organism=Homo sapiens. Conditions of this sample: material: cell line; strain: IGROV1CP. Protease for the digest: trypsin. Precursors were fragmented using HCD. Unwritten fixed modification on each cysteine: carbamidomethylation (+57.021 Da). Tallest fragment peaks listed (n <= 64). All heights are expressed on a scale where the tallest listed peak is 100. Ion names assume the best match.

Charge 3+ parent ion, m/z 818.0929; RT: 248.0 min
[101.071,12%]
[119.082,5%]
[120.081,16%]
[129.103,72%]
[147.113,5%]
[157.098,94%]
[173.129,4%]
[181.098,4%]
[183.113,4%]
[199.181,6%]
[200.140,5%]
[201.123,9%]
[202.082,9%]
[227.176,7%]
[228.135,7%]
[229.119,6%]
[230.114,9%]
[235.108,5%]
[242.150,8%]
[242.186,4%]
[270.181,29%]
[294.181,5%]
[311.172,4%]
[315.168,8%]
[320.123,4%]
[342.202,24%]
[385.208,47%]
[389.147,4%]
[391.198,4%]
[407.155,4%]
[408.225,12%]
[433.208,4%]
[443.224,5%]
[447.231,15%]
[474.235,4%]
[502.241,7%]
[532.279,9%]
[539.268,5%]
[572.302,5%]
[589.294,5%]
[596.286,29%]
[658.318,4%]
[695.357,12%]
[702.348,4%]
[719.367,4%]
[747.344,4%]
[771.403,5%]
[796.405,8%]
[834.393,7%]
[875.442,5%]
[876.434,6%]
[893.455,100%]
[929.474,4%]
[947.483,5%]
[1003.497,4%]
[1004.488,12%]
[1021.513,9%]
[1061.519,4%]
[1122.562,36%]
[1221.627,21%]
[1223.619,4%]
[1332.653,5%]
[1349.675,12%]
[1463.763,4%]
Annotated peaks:
y1 +K	147.113
y2 +F	294.181
y3 +N	408.225
y4 +M	539.268
y5 +G	596.286
y6 +V	695.357
y7 +T	796.405
y8 +P	893.455
y8^2	447.231
y9 +Q	1021.513
y10 +T	1122.562
y11 +V	1221.627
y12 +Q	1349.675
b1 +(carb)-L	157.098
b2 +L	270.181
b3 +D	385.208
b4 +F	532.279
b5 +G	589.294
y3-NH3	391.198
y8-H2O	875.442
y9-H2O	1003.497
y9-NH3	1004.488
y12-NH3	1332.653
b6-H2O	658.318
b7-H2O	771.403
a1	129.103
a2	242.186
internal-SL-CO	173.129
internal-SL-H2O	183.113
internal-NL-CO	200.140
internal-SL	201.123
internal-SN	202.082
internal-NL	228.135
internal-LD	229.119
internal-TQ	230.114
internal-LQ	242.150
internal-LSN	315.168
internal-DFG	320.123
internal-DFGS	407.155
internal-LDFG	433.208
internal-SNLQ	443.224
Imm-Q	101.071
Imm-F	120.081
Sequences that fit: {"(carb)-LLDFGSLSNLQVTQPTVGMNFK": "99%"}
Modifications: carbamylation on the N-terminus | Monoisotopic mass: 2451.2468 Da | Precursor mass error: +4.1 ppm | Backbone bonds with an ion: 17 of 21 | Protein: Small ribosomal subunit protein eS17 (RPS17, P08708) | Measured neutral mass: 2451.257 Da | Stretches of unproven order: S6-L10